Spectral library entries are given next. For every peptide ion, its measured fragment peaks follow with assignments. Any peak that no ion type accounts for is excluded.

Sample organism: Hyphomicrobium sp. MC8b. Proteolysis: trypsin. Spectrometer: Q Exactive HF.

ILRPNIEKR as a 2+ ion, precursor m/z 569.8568
84.081 ... 285 (Imm-K-17) | 86.097 ... 488 (Imm-L/I) | 102.055 ... 86 (Imm-E) | 112.087 ... 190 (Imm-R-17) | 158.092 ... 94 (y1-17) | 175.119 ... 1000 (y1) | 199.180 ... 219 (a2) | 212.102 ... 52 (internal-PN) | 227.175 ... 94 (b2) | 303.214 ... 643 (y2) |
383.277 ... 179 (b3) | 561.349 ... 61 (prec-17^2) | 594.369 ... 62 (b5) | 756.434 ... 521 (y6) | 808.505 ... 279 (a7) | 836.495 ... 422 (b7) | 895.499 ... 85 (y7-17) | 964.584 ... 249 (b8)
Assignment confidence: 99%

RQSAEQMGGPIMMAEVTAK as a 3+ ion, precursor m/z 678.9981
147.112 ... 151 (y1) | 155.080 ... 145 (internal-GP) | 173.090 ... 122 (internal-TA) | 183.149 ... 634 (internal-PI-28) | 211.143 ... 370 (internal-PI) | 212.102 ... 125 (internal-GGP) | 218.150 ... 131 (y2) | 319.196 ... 416 (y3) | 544.263 ... 142 (internal-PIMMA) | 572.275 ... 484 (b5) |
618.343 ... 144 (y6) | 700.335 ... 689 (b6) | 749.387 ... 184 (y7) | 831.366 ... 142 (b7) | 880.421 ... 407 (y8) | 888.402 ... 169 (b8) | 917.425 ... 425 (a9) | 945.418 ... 1000 (b9)
Assignment confidence: 99%

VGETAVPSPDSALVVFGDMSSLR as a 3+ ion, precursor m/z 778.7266
173.092 ... 66 (internal-TA) | 175.119 ... 251 (y1) | 185.092 ... 121 (internal-PS) | 213.087 ... 153 (internal-PD) | 270.108 ... 90 (internal-GET-18) | 272.158 ... 125 (internal-TAV) | 282.109 ... 86 (internal-SPD-18) | 286.139 ... 146 (b3) | 288.119 ... 96 (internal-GET) | 300.118 ... 105 (internal-SPD) |
320.123 ... 73 (internal-FGD) | 359.157 ... 119 (internal-GETA) | 371.158 ... 89 (internal-PDSA) | 375.234 ... 106 (y3) | 397.171 ... 110 (internal-PSPD) | 440.217 ... 164 (b5-18) | 458.226 ... 319 (b5) | 462.267 ... 167 (y4) | 539.283 ... 98 (b6-18) | 557.292 ... 231 (b6) |
583.306 ... 95 (internal-PDSALV) | 593.308 ... 614 (y5) | 708.333 ... 220 (y6) | 765.356 ... 1000 (y7) | 1011.493 ... 744 (y9) | 1093.523 ... 78 (b12-18) | 1110.564 ... 314 (y10) | 1111.540 ... 401 (b12) | 1223.642 ... 131 (y11) | 1224.617 ... 238 (b13)
Assignment confidence: 99%

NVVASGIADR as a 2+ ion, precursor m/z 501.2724
72.081 ... 388 (Imm-V) | 86.097 ... 102 (Imm-L/I) | 87.056 ... 19 (a1) | 88.040 ... 67 (Imm-D) | 112.087 ... 15 (Imm-R-17) | 143.118 ... 61 (internal-VA-28) | 158.092 ... 50 (y1-17) | 171.112 ... 67 (internal-VA) | 175.119 ... 366 (y1) | 186.124 ... 1000 (a2) |
198.088 ... 19 (internal-ASG-18) | 214.118 ... 353 (b2) | 216.098 ... 12 (internal-ASG) | 258.144 ... 15 (internal-VAS) | 273.119 ... 55 (y2-17) | 290.144 ... 10 (y2) | 296.160 ... 14 (b3-17) | 313.187 ... 84 (b3) | 329.182 ... 36 (internal-ASGI) | 344.155 ... 73 (y3-17) |
361.182 ... 41 (y3) | 514.267 ... 10 (y5-17) | 531.289 ... 56 (y5) | 600.309 ... 12 (y6-18) | 618.321 ... 151 (y6) | 671.348 ... 12 (y7-18) | 689.356 ... 250 (y7) | 770.409 ... 13 (y8-18) | 788.425 ... 289 (y8)
Assignment confidence: 99%